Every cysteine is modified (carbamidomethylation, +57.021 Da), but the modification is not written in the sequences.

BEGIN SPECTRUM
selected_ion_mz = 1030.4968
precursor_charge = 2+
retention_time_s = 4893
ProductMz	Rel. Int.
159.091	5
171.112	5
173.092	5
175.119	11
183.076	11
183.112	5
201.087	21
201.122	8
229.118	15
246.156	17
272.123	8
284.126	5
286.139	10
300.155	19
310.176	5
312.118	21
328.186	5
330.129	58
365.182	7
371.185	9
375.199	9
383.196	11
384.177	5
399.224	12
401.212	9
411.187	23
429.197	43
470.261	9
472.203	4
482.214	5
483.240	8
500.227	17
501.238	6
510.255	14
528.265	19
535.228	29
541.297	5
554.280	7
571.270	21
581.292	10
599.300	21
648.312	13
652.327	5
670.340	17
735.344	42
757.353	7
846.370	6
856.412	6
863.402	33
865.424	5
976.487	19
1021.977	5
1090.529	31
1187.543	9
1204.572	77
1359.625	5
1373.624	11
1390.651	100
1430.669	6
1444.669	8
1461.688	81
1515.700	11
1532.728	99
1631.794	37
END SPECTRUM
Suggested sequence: EAEVVAAWNNLQSLCEAR
Probability correct: 99%
Alternative assignments: none
Molecular formula: C87H138N26O30S
Calculated monoisotopic mass: 2058.9793 Da
Precursor mass error: -0.1 ppm
Intensity explained: 86%
Backbone bonds with an ion: 16 of 17
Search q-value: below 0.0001
Assignments: {"imm(W)": 159.091, "VA internal": 171.112, "a2": 173.092, "y1": 175.119, "b2-H2O": 183.076, "SL-H2O internal": 183.112, "b2": 201.087, "SL internal": 201.122, "EV internal": 229.118, "y2": 246.156, "AEV internal": 300.155, "EVV-H2O internal": 310.176, "b3-H2O": 312.118, "EVV internal": 328.186, "b3": 330.129, "y3": 375.199, "AEVV internal": 399.224, "b4-H2O": 411.187, "b4": 429.197, "b5-H2O": 510.255, "b5": 528.265, "y4": 535.228, "b6-H2O": 581.292, "b6": 599.300, "y5": 648.312, "b7-H2O": 652.327, "b7": 670.340, "y6": 735.344, "y7-NH3": 846.370, "b8": 856.412, "y7": 863.402, "y8": 976.487, "prec-NH3^2+": 1021.977, "y9": 1090.529, "y10-NH3": 1187.543, "y10": 1204.572, "y11-NH3": 1373.624, "y11": 1390.651, "y12-NH3": 1444.669, "y12": 1461.688, "y13-NH3": 1515.700, "y13": 1532.728, "y14": 1631.794}

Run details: Species: Nasonia vitripennis. The proteins were cleaved with trypsin. Data acquired on Q Exactive HF.